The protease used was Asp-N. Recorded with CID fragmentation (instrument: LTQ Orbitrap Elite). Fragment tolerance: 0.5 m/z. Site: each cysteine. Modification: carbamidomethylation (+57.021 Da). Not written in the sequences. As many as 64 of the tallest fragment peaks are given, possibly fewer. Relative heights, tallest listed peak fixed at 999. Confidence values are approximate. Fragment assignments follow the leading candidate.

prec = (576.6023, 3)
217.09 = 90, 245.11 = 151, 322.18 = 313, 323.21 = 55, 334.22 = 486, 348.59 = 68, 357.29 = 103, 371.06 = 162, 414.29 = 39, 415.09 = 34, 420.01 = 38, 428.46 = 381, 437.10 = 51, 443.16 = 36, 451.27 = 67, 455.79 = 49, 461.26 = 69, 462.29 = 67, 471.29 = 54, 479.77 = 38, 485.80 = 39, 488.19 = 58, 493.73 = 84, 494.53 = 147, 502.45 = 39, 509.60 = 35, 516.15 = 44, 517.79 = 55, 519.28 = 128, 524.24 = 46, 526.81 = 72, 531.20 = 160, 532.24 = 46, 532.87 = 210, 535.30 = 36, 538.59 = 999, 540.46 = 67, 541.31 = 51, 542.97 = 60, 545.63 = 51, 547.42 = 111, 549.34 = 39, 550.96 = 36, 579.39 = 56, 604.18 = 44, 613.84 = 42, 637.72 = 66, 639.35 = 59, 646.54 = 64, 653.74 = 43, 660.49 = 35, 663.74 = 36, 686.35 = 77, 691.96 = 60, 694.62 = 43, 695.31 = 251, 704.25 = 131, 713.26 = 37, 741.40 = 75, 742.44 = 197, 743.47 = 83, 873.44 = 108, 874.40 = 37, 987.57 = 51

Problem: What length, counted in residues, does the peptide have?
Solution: Residue count: 14.

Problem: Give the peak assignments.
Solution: {"y2": 322.18, "b7^2+": 371.06, "b8^2+ or y10^3+": 428.46, "y3": 451.27, "b9^2+": 493.73, "y7^2+": 494.53, "y13^3+": 538.59, "y4": 579.39, "b11^2+": 639.35, "b12^2+": 704.25, "b7": 741.40, "y5": 742.44, "y5 isotope": 743.47, "y6": 873.44, "y6 isotope": 874.40, "y7": 987.57}

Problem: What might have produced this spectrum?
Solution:
1) DSRSGTHNMYKEFR, 0.99

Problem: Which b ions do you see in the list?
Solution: b7, b9, b11 and b12.